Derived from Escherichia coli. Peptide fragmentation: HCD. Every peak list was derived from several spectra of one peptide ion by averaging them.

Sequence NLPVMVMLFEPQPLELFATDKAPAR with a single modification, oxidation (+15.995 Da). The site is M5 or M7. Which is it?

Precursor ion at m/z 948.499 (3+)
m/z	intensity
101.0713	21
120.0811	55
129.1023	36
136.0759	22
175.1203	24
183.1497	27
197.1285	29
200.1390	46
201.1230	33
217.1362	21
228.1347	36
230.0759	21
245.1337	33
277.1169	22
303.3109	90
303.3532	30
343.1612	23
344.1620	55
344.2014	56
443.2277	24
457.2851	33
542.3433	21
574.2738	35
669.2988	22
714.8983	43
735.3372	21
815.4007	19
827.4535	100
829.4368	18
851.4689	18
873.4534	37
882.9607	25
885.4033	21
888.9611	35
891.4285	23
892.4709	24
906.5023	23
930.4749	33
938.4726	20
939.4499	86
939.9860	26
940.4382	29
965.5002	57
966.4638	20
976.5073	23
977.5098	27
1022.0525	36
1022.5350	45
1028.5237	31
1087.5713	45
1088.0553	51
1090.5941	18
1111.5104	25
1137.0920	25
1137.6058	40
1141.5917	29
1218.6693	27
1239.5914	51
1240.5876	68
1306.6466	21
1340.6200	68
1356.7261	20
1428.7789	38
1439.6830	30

Evidence: y19++ at 1087.5713 and y20++ at 1137.0920. Fits M5. Does not fit M7. So it is M5: NLPVM(ox)VMLFEPQPLELFATDKAPAR.

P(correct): 0.98
Peak identities: 101.07: immonium Q; 120.08: immonium F; 175.12: y1; 200.14: a2; 228.13: b2; 344.16: internal PVM(ox); 344.20: internal VML; 443.23: internal PVM(ox)V; 542.34: y5; 574.27: internal PVM(ox)VM; 714.90: y13++; 827.45: y15++; 829.44: y8; 882.96: y16-H2O++; 965.50: y17++; 976.51: y9; 977.51: y9 iso1; 1022.05: y18++; 1087.57: y19++; 1088.06: y19++ iso1; 1137.09: y20++; 1137.61: y20++ iso1; 1218.67: y11; 1356.73: y24-NH3++; 1428.78: y13